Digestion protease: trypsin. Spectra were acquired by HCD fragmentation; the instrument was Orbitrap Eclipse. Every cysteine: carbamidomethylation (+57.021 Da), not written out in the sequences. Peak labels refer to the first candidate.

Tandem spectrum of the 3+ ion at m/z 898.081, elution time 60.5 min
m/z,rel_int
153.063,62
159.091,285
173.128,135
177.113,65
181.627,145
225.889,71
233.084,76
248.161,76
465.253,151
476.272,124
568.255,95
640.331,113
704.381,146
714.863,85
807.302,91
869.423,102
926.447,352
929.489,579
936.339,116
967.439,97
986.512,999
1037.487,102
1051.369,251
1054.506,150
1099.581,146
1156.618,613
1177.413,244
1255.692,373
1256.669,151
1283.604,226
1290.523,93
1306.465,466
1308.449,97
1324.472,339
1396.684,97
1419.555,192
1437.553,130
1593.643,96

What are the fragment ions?
476.272 y4, 704.381 y6 +DL, 929.489 y8 +PQ, 465.253 y8(2+), 986.512 y9 +G, 1099.581 y10 +L, 1156.618 y11 +G, 1255.692 y12 +V, 807.302 b6, 936.339 b7 +E, 1051.369 b8 +D, 1324.472 b10 +WS, 1437.553 b11 +I, 1593.643 b13 +VG, 1306.465 b10-H2O, 1419.555 b11-H2O, 159.091 immonium W

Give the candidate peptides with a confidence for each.
YHFEDDEDWSIVGLGPQDLSIEK, 99%

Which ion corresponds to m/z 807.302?
The ion b6 gives the peak at m/z 807.302; it corresponds to the first 6 residues (YHFEDD), charge 1+.

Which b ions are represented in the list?
b6, b7, b8, b10, b11 and b13.

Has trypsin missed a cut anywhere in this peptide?
The peptide contains none.

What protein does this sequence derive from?
ISWI one complex protein 4 (IOC4, Q04213), residues 295 to 317.